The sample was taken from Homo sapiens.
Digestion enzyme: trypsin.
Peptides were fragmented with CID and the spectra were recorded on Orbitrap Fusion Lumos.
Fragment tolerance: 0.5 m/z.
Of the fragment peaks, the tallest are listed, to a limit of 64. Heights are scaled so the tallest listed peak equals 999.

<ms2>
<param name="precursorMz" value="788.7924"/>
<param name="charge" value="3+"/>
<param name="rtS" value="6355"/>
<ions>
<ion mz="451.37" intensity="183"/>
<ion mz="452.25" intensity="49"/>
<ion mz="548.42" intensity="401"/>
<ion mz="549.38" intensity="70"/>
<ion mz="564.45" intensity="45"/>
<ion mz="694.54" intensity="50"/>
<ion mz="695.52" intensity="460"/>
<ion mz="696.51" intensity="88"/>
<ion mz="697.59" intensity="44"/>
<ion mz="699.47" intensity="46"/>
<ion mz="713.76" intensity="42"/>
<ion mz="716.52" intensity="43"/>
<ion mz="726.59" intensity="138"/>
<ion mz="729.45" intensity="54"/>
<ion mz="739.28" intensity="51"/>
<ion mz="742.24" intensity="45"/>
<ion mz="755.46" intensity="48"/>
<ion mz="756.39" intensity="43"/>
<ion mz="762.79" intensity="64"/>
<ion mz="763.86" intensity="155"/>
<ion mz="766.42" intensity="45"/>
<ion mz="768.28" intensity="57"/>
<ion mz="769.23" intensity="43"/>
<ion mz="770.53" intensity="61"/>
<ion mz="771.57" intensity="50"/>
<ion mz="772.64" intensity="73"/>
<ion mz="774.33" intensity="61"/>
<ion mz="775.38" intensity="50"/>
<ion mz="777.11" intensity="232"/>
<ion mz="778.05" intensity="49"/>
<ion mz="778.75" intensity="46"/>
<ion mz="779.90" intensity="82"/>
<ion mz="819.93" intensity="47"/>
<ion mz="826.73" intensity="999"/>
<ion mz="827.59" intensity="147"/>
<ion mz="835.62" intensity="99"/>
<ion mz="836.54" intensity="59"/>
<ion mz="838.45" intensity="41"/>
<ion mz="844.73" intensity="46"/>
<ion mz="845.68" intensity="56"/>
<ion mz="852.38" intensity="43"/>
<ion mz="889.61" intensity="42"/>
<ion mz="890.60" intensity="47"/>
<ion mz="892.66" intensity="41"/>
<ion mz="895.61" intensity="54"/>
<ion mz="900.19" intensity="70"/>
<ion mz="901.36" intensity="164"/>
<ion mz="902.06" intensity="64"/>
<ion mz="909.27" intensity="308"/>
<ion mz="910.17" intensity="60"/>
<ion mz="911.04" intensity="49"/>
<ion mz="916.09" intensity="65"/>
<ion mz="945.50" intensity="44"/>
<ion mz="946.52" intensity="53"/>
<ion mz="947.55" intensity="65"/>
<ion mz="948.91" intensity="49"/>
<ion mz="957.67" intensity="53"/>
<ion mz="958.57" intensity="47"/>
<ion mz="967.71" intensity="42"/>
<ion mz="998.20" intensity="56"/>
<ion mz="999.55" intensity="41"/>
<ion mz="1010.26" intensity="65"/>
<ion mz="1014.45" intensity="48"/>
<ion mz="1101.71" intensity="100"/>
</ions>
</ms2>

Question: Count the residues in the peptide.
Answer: Length: 16 residues.

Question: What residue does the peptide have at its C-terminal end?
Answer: Lysine, i.e. K.

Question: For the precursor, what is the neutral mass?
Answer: By the relation M = (m/z − 1.00728) × 3, M is 2363.355 Da.

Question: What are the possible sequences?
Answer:
- [+304.2071]-LEPQELSPLSATVFPK[+304.2071] [almost certain]

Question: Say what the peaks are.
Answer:
* 451.37 = y1
* 548.42 = y2
* 695.52 = y3
* 895.61 = y5
* 1101.71 = b7
* 835.62 = b13(2+)
* 909.27 = b14(2+)
* 755.46 = b4-NH3
* 726.59 = b11-H2O(2+)
* 777.11 = b12-H2O(2+)
* 826.73 = b13-H2O(2+)
* 901.36 = y14-NH3(2+) or b5
* 452.25 = y1 iso1
* 549.38 = y2 iso1
* 696.51 = y3 iso1

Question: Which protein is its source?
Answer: GON-4-like protein (GON4L, Q3T8J9), residues 1249 to 1264; number of other genes with the same peptide: 1.